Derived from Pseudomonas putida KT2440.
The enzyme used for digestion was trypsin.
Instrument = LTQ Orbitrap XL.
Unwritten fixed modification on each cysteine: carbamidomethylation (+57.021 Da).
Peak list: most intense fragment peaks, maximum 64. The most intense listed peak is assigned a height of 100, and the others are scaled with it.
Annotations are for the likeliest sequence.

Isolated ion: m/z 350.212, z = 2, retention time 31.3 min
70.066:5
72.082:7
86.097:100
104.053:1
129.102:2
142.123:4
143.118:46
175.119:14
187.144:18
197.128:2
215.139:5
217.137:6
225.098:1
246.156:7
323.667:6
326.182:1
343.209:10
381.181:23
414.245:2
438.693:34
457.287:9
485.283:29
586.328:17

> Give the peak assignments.
70.066: P immonium; 86.097: L/I immonium; 175.119: y1; 187.144: a2; 197.128: b2-H2O; 215.139: b2; 246.156: y2; 326.182: y3-NH3; 343.209: y3; 414.245: y4; 485.283: y5; 586.328: y6

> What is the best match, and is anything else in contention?
  ITAAPAR, 99%